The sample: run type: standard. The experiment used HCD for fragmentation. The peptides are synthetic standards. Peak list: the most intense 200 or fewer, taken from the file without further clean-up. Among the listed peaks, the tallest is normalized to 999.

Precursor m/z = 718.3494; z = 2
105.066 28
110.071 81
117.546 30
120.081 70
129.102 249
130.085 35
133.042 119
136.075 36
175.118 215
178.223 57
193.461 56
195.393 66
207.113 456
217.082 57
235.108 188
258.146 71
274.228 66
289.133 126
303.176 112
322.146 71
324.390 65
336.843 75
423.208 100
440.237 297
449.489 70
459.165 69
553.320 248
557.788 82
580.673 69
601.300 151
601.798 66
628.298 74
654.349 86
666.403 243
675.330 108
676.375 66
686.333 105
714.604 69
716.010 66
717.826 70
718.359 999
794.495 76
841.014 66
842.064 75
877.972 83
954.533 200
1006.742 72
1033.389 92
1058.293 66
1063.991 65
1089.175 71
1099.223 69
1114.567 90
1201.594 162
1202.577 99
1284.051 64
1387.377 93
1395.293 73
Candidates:
1. SFSC[Carbamidomethyl]C[Carbamidomethyl]KLIHQR, probability 99%
Modifications: carbamidomethylation on C4 and carbamidomethylation on C5
Chemical formula: C60H98N20O17S2
Theoretical neutral mass: 1434.6860 Da
Precursor error: -1.2 ppm
Matched intensity: 46%
Bonds covered: 9 of 10
Stretches of unproven order: S1-F2
Explained peaks:
| m/z | ion |
|---|---|
| 110.071 | immonium H |
| 120.081 | immonium F |
| 133.042 | immonium C(cam) |
| 175.118 | y1 |
| 207.113 | a2 |
| 235.108 | b2 |
| 289.133 | C[Carbamidomethyl]K internal |
| 303.176 | y2 |
| 322.146 | b3 |
| 423.208 | y3-17 |
| 440.237 | y3 |
| 553.320 | y4 |
| 557.788 | y8(2+) |
| 601.300 | y9(2+) |
| 601.798 | y9(2+) M+1 |
| 666.403 | y5 |
| 794.495 | y6 |
| 954.533 | y7 |
| 1114.567 | y8 |
| 1201.594 | y9 |